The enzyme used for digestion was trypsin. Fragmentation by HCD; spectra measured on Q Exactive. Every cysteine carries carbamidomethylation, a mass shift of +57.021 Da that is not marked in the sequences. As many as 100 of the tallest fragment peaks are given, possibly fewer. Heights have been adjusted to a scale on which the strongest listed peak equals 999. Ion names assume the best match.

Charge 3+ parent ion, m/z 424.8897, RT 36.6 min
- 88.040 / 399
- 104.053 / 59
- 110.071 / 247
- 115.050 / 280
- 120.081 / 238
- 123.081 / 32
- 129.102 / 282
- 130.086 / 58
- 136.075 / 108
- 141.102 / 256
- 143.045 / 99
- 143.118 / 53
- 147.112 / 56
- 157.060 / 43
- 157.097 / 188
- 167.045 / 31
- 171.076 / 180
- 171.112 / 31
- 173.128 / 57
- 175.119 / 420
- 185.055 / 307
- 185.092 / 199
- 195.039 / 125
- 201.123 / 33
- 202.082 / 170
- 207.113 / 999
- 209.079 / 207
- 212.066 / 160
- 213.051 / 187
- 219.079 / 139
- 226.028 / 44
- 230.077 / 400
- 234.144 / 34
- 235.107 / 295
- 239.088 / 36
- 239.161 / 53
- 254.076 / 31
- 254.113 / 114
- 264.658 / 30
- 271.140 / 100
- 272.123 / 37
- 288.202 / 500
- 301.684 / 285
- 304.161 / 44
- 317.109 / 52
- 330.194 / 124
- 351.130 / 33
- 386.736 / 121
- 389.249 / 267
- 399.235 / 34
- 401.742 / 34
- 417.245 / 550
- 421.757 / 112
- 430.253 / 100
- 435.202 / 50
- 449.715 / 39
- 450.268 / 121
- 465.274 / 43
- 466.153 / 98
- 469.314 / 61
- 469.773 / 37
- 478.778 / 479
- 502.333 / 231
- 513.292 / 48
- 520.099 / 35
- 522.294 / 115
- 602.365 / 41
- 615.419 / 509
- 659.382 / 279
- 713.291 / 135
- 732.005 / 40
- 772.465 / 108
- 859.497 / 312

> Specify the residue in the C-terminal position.
Arginine, i.e. R.

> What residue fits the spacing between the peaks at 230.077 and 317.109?
The two peaks differ by 87.032; this matches serine (S), residue mass 87.032.

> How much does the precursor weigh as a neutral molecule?
1271.647 Da, i.e. (m/z − 1.00728) × 3.

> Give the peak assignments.
- y1 +R, 175.119
- y2 +I, 288.202
- y3 +E, 417.245
- y4 +K(+114.04), 659.382
- y4^2, 330.194
- y5 +L, 772.465
- y5^2, 386.736
- y6 +S, 859.497
- y6^2, 430.253
- y7^2 +P, 478.778
- y8^2 +S, 522.294
- b2 +DN, 230.077
- b3 +S, 317.109
- y3-H2O, 399.235
- y7-H2O^2, 469.773
- y8-H2O^2, 513.292
- b2-H2O, 212.066
- b2-NH3, 213.051
- a1, 88.040
- a2, 202.082
- internal SPS-H2O, 254.113
- internal SPS, 272.123

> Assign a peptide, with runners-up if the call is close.
1) DNSPSLK(+114.04)EIR (near certain)

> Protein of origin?
C-Maf-inducing protein (Cmip, Q9D486), residues 347 to 356.

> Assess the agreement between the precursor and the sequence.
That is an error of +0.2 ppm, since the calculated m/z is 424.8896.

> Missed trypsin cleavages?
None present.

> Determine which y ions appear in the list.
y1, y2, y3, y4, y5, y6, y7 and y8.